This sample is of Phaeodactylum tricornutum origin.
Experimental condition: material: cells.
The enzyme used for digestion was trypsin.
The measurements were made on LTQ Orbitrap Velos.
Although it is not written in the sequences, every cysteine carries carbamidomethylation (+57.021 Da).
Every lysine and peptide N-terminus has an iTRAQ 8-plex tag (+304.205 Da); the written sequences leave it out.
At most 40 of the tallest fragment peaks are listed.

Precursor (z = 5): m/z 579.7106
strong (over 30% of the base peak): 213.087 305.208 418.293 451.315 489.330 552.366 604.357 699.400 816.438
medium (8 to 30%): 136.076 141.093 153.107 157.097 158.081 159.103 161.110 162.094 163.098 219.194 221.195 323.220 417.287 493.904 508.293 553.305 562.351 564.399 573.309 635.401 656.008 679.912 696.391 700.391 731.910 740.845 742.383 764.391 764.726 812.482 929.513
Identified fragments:
int. DP	213.087
cleaved tag	305.208
b1	418.293
y1	451.315
b2	489.330
y2	552.366
b3	604.357
y3-CH4SO	635.401
y11^3	656.008
y6^2	679.912
y3	699.400
y14^3	764.391
y14^3 iso1	764.726
y4	812.482
b5	816.438
b6	929.513
Plausible peptides:
#1 LADPDLTDDEM[Oxidation]NKIM[Oxidation]TK, confident
Mods: oxidation on M11 and oxidation on M15 | Chemical formula: C102[13C]21H208N29[15N]3O42S2 | Calculated monoisotopic mass: 2893.5181 Da | Mass error: -0.5 ppm | Explained intensity: 61% | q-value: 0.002 | From protein: ABC transporter domain-containing protein (PHATRDRAFT_41857, B7FUW2) | Protein positions: 98-114 | Neutral mass: 2893.517 Da